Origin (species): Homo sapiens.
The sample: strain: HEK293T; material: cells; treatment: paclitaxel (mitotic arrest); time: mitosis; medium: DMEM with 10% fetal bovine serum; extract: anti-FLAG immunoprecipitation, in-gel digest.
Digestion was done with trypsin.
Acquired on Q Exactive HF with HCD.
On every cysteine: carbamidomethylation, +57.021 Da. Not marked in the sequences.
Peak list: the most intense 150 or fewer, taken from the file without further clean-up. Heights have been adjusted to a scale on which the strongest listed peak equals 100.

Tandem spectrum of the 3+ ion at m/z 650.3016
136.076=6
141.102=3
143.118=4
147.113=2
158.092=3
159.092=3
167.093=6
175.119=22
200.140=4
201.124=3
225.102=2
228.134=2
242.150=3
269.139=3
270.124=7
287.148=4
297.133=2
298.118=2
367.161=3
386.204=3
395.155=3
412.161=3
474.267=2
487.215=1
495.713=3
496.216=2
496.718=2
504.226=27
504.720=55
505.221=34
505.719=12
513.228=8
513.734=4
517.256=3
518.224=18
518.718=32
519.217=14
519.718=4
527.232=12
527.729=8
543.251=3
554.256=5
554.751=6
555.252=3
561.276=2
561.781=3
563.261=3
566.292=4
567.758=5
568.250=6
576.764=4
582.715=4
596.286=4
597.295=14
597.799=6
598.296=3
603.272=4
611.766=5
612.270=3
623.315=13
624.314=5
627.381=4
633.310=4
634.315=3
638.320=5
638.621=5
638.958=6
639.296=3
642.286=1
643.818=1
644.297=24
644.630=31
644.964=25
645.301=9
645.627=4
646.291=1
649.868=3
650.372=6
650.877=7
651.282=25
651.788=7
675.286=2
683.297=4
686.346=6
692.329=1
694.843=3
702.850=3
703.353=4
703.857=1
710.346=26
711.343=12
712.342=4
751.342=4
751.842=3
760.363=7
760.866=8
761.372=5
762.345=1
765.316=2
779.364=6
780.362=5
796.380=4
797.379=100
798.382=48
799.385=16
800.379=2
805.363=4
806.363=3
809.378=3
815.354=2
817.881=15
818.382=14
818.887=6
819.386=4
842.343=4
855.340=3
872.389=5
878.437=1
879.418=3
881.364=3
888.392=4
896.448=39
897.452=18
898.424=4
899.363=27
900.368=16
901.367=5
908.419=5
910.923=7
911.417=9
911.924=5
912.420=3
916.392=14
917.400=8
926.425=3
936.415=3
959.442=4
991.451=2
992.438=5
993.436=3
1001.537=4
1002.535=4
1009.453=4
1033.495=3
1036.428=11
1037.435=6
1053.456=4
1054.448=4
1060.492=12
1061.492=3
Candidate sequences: {"QWDDRGTGHVSSGYVER": "very high, 99%"}
Molecular formula: C82H121N27O29 | Intensity explained: 63% | Cleavages seen: 12 of 16 | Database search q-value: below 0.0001 | From protein: Serine/threonine-protein phosphatase 4 regulatory subunit 3A (PPP4R3A, Q6IN85) | Location: 18-34
Peak assignments: 797.379 y7 | 798.382 y7 isotope | 896.448 y8 | 518.718 b9-NH3(2+) | 644.630 prec-NH3(3+) | 899.363 b8-NH3 | 710.346 y6 | 644.964 prec-NH3(3+) isotope | 644.297 prec-H2O(3+) | 175.119 y1 | 518.224 b9-H2O(2+) | 897.452 y8 isotope | 900.368 b8-NH3 isotope | 799.385 y7 2nd isotope | 817.881 y15(2+) | 818.382 y15(2+) isotope | 916.392 b8 | 519.217 b9-NH3(2+) isotope | 623.315 y5 | 527.232 b9(2+) | 711.343 y6 isotope | 1036.428 b9-NH3 | 645.301 prec-NH3(3+) 2nd isotope | 911.417 y16(2+) isotope | 527.729 b9(2+) isotope | 917.400 b8 isotope | 760.866 y14(2+) isotope | 760.363 y14(2+) | 910.923 y16(2+) | 1037.435 b9-NH3 isotope | 136.076 Y immonium | 568.250 b10-NH3(2+) | 779.364 y7-H2O | 818.887 y15(2+) 2nd isotope | 624.314 y5 isotope | 761.372 y14(2+) 2nd isotope | 901.367 b8-NH3 2nd isotope | 611.766 b11-NH3(2+) | 911.924 y16(2+) 2nd isotope | 780.362 y7-H2O isotope | 567.758 b10-H2O(2+) | 287.148 a2 | 576.764 b10(2+) | 888.392 a8 | 819.386 y15(2+) 3rd isotope | 1053.456 b9 | 712.342 y6 2nd isotope | 519.718 b9-NH3(2+) 2nd isotope | 842.343 b7-NH3 | 703.353 y13(2+) isotope | 683.297 b5-H2O | 566.292 y4 | 596.286 y11(2+) | 702.850 y13(2+) | 612.270 b11-NH3(2+) isotope | 158.092 y1-NH3 | 386.204 y3-NH3 | 412.161 b3-H2O | 395.155 internal SSGY | 517.256 y9(2+) | 879.418 y8-NH3 | 159.092 W immonium | 912.420 y16(2+) 3rd isotope | 765.316 b14-NH3(2+) | 298.118 b2-NH3 | 297.133 b2-H2O | 692.329 y6-H2O | 703.857 y13(2+) 2nd isotope | 878.437 y8-H2O